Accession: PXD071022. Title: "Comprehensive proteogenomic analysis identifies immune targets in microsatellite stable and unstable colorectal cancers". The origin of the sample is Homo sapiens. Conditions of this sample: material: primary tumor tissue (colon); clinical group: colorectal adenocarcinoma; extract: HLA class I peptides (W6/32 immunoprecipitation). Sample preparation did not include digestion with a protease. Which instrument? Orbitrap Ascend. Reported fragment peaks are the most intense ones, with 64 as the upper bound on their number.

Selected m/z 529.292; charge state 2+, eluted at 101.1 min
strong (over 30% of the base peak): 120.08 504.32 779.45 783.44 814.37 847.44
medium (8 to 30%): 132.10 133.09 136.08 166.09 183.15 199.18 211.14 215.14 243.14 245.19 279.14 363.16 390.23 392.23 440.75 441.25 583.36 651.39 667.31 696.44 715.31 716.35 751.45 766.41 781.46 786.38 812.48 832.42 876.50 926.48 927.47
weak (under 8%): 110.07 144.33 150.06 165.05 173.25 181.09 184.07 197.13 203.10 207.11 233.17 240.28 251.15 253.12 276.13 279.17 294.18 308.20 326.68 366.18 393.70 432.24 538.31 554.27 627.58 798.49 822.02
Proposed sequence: LPPPVFQM[Oxidation]L, probability 99%
Mods: oxidation on M8
Monoisotopic mass: 1056.5678 Da
Bonds covered: 6 of 8
Taxon: Homo sapiens
Measured neutral mass: 1056.569 Da
Residues whose order the peaks leave open: L1-P2, P4-V5
Assignments:
- 132.10: y1
- 279.14: y2
- 554.27: y4
- 847.44: y7
- 211.14: b2
- 308.20: b3
- 504.32: b5
- 651.39: b6
- 779.45: b7
- 926.48: b8
- 215.14: y2-CH4SO
- 783.44: y7-CH4SO
- 927.47: y8-NH3
- 183.15: a2
- 751.45: a7
- 294.18: int PPV
- 538.31: int PPPVF
- 716.35: int PPVFQM[Oxidation]
- 120.08: imm(F)